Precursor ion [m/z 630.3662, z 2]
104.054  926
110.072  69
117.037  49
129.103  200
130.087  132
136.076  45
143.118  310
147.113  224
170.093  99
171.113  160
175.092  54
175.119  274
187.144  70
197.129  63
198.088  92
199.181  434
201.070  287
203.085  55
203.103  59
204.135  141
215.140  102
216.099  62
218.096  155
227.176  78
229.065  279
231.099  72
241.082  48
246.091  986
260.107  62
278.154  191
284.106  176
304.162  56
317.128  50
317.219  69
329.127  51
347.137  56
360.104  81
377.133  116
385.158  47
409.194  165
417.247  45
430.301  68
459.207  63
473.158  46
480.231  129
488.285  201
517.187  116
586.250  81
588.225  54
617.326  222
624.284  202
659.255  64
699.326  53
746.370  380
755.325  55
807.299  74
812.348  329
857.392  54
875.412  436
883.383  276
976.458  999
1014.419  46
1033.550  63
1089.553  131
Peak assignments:
mz,ion
147.113,y1
204.135,y2
317.219,y3
430.301,y4
1033.550,y10
227.176,b2
129.103,y1-18
130.087,y1-17
199.181,a2
Matches:
  IISDNSSILIGK (probable, 90%)
PTMs: none
Elemental formula: C55H98N14O19
Theoretical neutral mass: 1258.7133 Da
Protein match: RNA-binding protein KhpB (khpB, A0AAE6M8Q9)
Residues: 116-127
Order taken from the database: S3-I8
Another precursor seems to contribute: GLITEEEALER, 2+, precursor 630.33. Ions: b2 171.113, y1 175.119, y2 304.162, y3 417.247, y4 488.285, y5 617.326, y6 746.370, y7 875.412, y8 976.458, y9 1089.553

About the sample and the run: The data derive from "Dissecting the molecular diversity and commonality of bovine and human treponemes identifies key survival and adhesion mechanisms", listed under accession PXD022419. Sample conditions: material: cell pellet. Protease used: trypsin. Spectra were acquired on Q Exactive.